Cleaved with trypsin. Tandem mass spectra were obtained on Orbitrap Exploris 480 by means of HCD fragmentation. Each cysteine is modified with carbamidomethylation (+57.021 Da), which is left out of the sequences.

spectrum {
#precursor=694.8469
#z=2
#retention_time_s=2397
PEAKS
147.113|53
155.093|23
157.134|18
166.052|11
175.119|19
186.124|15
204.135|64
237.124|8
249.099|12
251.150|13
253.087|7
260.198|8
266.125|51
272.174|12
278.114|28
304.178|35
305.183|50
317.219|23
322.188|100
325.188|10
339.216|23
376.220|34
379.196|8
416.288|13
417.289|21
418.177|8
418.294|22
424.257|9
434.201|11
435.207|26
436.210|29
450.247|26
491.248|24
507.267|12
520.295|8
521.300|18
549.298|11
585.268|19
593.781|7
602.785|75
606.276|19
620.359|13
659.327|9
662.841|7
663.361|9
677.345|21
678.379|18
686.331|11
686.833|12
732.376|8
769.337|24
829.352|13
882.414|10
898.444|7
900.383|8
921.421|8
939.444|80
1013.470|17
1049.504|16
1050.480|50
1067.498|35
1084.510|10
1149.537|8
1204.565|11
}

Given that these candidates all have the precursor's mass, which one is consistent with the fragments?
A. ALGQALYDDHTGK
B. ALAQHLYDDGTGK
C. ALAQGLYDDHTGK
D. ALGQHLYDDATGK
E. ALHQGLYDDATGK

Chosen: E (ALHQGLYDDATGK).

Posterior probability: 0.99
Ion assignments: y1 147.113 | a2 157.134 | y2-H2O 186.124 | y2 204.135 | internal LH 251.150 | internal HQ 266.125 | b3-H2O 304.178 | y3 305.183 | b3 322.188 | y4 376.220 | b4 450.247 | y5 491.248 | b5 507.267 | y11-H2O++ 593.781 | y11++ 602.785 | y6 606.276 | b6 620.359 | y12++ 659.327 | precursor-NH3++ 686.331 | precursor-NH3++ M+1 686.833 | y7 769.337 | b8 898.444 | y9 939.444 | b9 1013.470 | y10-NH3 1050.480 | y10 1067.498 | b10 1084.510 | y11 1204.565